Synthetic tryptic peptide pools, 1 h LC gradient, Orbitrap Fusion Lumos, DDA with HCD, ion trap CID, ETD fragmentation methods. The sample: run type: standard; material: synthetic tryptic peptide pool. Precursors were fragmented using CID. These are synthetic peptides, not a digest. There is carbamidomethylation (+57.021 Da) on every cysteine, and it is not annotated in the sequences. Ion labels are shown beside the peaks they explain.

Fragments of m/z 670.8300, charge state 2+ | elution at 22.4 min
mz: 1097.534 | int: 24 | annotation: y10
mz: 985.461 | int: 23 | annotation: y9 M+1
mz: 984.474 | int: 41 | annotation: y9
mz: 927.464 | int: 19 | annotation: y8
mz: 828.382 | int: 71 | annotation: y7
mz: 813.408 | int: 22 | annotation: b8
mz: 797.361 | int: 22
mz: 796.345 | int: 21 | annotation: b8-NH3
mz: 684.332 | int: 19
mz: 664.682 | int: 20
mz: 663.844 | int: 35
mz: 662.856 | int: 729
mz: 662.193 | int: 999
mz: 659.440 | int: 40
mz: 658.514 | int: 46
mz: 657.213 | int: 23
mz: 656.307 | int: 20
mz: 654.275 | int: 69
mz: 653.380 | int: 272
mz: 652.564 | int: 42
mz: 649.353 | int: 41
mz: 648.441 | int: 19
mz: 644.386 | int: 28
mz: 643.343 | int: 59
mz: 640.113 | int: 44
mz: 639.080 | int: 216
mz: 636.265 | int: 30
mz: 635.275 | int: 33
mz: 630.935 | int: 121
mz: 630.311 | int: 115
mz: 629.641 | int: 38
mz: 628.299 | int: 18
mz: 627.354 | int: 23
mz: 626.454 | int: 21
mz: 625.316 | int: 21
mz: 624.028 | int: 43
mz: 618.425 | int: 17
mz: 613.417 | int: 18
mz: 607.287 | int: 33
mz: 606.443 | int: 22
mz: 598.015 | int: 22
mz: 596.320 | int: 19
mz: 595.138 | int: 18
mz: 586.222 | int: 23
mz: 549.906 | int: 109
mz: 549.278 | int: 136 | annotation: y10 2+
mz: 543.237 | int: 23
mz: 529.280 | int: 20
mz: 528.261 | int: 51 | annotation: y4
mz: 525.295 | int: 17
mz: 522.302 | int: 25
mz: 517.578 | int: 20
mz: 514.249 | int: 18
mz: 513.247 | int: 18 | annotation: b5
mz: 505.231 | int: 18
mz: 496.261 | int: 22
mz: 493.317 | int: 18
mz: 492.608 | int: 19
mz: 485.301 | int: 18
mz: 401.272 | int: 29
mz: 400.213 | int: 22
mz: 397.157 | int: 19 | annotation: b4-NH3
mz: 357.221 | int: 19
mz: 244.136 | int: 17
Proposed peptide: QDIGVGKDFM[+15.9949]SK
Probability: 0.85
Alternative assignments: none close
PTMs: oxidation on M10; Mass error: +0.9 ppm; Bond coverage: 5 of 11; Residues the ladder does not order: Q1-D2, G6-D8, F9-K12